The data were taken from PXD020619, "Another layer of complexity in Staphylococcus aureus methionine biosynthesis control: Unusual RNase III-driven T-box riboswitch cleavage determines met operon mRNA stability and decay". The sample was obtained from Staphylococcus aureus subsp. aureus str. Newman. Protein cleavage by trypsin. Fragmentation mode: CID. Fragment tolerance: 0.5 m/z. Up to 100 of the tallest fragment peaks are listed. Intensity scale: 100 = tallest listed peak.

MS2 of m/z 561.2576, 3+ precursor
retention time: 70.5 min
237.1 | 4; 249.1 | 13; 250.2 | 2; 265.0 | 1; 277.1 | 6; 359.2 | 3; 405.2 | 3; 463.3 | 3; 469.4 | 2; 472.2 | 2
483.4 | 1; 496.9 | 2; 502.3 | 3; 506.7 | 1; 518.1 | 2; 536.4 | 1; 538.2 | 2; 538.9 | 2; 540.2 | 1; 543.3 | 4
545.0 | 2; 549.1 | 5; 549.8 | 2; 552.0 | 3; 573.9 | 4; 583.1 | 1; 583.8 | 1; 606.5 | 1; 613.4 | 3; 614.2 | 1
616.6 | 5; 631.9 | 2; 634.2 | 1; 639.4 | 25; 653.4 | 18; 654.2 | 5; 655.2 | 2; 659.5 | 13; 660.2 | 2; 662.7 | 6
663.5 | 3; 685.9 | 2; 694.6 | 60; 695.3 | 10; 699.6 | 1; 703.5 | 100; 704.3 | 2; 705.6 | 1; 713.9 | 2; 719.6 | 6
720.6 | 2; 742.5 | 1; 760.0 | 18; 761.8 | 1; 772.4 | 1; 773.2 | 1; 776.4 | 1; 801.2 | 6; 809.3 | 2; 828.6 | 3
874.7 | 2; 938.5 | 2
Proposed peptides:
1) YLQMAHEFC[Carbamidomethyl]PYSK[Label:13C(6)15N(2)] (confident, 99%)
Elemental formula: C70[13C]6H108N16[15N]2O21S2
Calculated monoisotopic mass: 1680.7520 Da
Mass error: -0.6 ppm
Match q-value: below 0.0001
Measured neutral mass: 1680.751 Da
Labelled peaks: 249.1 -> a2, 277.1 -> b2, 502.3 -> y4, 538.2 -> y8^2+, 573.9 -> y9^2+, 639.4 -> y10^2+ or b10^2+, 703.5 -> y11^2+, 760.0 -> y12^2+